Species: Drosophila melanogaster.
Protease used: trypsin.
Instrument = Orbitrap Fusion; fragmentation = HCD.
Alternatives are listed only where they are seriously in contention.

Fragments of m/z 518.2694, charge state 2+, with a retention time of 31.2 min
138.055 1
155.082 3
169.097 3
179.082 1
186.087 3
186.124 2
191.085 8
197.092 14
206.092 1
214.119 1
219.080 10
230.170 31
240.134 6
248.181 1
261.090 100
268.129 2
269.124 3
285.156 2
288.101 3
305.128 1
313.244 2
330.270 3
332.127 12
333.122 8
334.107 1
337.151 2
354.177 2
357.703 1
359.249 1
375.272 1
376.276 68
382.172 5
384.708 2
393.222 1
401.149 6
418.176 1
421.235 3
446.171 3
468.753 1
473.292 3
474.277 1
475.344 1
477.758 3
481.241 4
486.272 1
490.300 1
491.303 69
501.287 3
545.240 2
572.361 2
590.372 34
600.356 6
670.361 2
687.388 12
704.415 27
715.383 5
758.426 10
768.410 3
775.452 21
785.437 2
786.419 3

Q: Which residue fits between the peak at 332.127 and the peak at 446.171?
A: A difference of 114.044 is observed; it matches asparagine (N), residue mass 114.043.

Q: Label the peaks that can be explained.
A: internal AN 186.087; internal NV-CO 186.124; internal M(ox)A-CO 191.085; b2-CH4SO 197.092; internal NV 214.119; internal M(ox)A 219.080; cleaved tag 230.170; b2 261.090; b3-CH4SO 268.129; internal ANV 285.156; b3 332.127; internal M(ox)AN 333.122; y1-NH3 359.249; y1 376.276; b4-CH4SO 382.172; a4 418.176; b4 446.171; y2-H2O 473.292; y2-NH3 474.277; b5-CH4SO 481.241; precursor-CH4SO^2 486.272; y2 491.303; b5 545.240; y3-H2O 572.361; y3 590.372; y4-NH3 687.388; y4 704.415; y5-NH3 758.426; y5 775.452

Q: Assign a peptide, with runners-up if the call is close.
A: (ac)-AM(ox)ANVDK(tmt)
P(correct): 99%

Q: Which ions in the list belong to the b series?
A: b2, b3, b4 and b5.

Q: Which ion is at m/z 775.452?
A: The peak at m/z 775.452 is the ion y5, which here means the last 5 residues (ANVDK), charge 1+.